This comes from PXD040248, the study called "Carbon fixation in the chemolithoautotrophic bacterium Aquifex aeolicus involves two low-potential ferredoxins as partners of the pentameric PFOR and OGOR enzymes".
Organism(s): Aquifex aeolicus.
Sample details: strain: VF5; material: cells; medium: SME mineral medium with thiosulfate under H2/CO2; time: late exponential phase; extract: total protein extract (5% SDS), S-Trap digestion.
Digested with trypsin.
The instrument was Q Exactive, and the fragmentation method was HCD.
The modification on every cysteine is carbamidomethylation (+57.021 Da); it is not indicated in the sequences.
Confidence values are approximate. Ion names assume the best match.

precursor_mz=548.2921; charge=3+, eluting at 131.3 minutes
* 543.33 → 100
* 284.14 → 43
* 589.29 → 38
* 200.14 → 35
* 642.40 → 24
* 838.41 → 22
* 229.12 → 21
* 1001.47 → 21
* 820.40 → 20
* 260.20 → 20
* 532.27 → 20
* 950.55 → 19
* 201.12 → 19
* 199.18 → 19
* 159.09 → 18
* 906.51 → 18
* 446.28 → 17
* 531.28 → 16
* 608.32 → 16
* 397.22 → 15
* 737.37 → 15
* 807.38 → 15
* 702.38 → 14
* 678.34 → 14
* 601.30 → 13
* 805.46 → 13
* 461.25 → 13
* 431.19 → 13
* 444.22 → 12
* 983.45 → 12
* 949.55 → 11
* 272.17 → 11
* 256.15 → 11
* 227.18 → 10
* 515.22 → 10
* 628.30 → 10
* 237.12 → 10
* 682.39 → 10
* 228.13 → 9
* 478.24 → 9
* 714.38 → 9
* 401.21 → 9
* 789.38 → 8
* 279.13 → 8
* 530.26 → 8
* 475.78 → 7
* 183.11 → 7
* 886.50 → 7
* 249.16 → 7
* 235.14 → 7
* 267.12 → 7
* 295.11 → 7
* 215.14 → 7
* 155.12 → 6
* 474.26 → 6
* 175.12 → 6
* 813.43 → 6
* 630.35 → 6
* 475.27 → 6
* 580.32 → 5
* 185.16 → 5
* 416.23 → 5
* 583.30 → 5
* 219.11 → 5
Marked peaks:
260.20 y2+ +IK
446.28 y3+ +W
543.33 y4+ +P
272.17 y4++
642.40 y5+ +V
805.46 y6+ +Y
906.51 y7+ +T
461.25 b4+
608.32 b5+ +F
737.37 b6+ +E
838.41 b7+ +T
1001.47 b8+ +Y
583.30 y9-NH3++
444.22 b4-NH3+
820.40 b7-H2O+
983.45 b8-H2O+
580.32 a5+
397.22 internal-PWI
159.09 W immonium
Candidates, best first:
  KGFQFETYVPWIK: near certain
Mods: none; Chemical formula: C82H115N17O19; Share of listed intensity explained: 41%; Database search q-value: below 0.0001; Organism: Aquifex aeolicus; Stretches of unproven order: K1-Q4, I12-K13